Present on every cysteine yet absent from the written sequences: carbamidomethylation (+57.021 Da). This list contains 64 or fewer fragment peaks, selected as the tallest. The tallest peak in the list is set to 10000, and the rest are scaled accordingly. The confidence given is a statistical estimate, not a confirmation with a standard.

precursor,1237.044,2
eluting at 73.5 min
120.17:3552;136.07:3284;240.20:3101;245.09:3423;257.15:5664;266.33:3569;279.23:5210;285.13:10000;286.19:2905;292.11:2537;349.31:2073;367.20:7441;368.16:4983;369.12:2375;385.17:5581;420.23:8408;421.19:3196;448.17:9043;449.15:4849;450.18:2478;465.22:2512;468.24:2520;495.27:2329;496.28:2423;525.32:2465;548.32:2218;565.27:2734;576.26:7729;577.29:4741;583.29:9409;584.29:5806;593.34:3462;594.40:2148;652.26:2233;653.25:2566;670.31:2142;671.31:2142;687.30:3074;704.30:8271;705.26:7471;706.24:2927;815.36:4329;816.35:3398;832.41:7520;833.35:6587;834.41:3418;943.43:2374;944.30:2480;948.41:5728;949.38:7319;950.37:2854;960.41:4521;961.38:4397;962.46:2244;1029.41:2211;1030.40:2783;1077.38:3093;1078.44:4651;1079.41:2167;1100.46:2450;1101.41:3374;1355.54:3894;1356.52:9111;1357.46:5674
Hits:
#1 [Delta:H(2)C(2)]-SGGGYQQQQSAPPATTDSYDEFL	low
Precursor neutral mass: 2472.073 Da
Fragment annotation:
120.17:3552 (imm(F));136.07:3284 (imm(Y));240.20:3101 (?);245.09:3423 (?);257.15:5664 (a_4);266.33:3569 (?);279.23:5210 (y_2);285.13:10000 (b_4);286.19:2905 (?);292.11:2537 (?);349.31:2073 (?);367.20:7441 (?);368.16:4983 (?);369.12:2375 (?);385.17:5581 (?);420.23:8408 (a_5);421.19:3196 (?);448.17:9043 (b_5);449.15:4849 (?);450.18:2478 (?);465.22:2512 (?);468.24:2520 (?);495.27:2329 (?);496.28:2423 (?);525.32:2465 (?);548.32:2218 (a_6);565.27:2734 (?);576.26:7729 (b_6);577.29:4741 (?);583.29:9409 (?);584.29:5806 (?);593.34:3462 (?);594.40:2148 (?);652.26:2233 (?);653.25:2566 (?);670.31:2142 (?);671.31:2142 (?);687.30:3074 (b_7-NH3);704.30:8271 (b_7);705.26:7471 (?);706.24:2927 (?);815.36:4329 (b_8-NH3);816.35:3398 (?);832.41:7520 (b_8);833.35:6587 (?);834.41:3418 (?);943.43:2374 (b_9-NH3);944.30:2480 (?);948.41:5728 (?);949.38:7319 (?);950.37:2854 (?);960.41:4521 (b_9);961.38:4397 (?);962.46:2244 (?);1029.41:2211 (b_10-H2O);1030.40:2783 (b_10-NH3);1077.38:3093 (?);1078.44:4651 (?);1079.41:2167 (?);1100.46:2450 (b_11-H2O);1101.41:3374 (?);1355.54:3894 (y_12);1356.52:9111 (?);1357.46:5674 (?)

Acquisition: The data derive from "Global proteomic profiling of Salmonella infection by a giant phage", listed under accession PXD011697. Organism: Salmonella phage SPN3US. Experimental condition: material: cells; medium: M9CA medium with glucose. enzyme=trypsin. Instrument for these spectra: Orbitrap Fusion Lumos. Low-resolution MS/MS; allow 0.5 m/z on fragment masses.